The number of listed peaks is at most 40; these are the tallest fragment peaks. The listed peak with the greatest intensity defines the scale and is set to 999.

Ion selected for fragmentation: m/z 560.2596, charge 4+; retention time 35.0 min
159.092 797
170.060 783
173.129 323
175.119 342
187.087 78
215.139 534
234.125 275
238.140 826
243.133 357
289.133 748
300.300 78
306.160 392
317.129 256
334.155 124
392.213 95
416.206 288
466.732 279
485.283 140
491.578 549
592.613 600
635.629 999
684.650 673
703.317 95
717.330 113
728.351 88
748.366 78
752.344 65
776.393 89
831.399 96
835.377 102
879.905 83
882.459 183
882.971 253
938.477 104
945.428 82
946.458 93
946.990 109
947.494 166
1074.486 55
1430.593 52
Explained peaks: 175.119 is y1, 238.140 is y4^2+, 831.399 is y8, 416.206 is y8^2+, 466.732 is y9^2+, 491.578 is y14^3+, 592.613 is y17^3+, 635.629 is y18^3+, 684.650 is y19^3+, 334.155 is b2, 717.330 is y7-NH3, 728.351 is y14-NH3^2+, 879.905 is y17-NH3^2+, 306.160 is a2, 159.092 is imm W
Peptide call: WFESTDGRTPETPSGDGSRR
Est. probability: 0.90
Close rivals: -
PTMs: none; Elemental formula: C93H140N30O35; Monoisotopic mass: 2237.0097 Da; Error: -0.2 ppm; Share of listed intensity explained: 55%; From protein: TRIO and F-actin-binding protein (Triobp, Q99KW3); Observed mass: 2237.009 Da; Order not fixed by the main ion series: S4-D6, G7-E11, P13-D16, G17-R19

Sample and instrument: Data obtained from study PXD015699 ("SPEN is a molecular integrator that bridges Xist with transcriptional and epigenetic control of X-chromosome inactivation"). The sample derives from Mus musculus. Conditions of this sample: material: nuclear extract; extract: GFP-trap immunoprecipitate. Digest: trypsin. How were the spectra acquired? On Q Exactive HF-X, using HCD.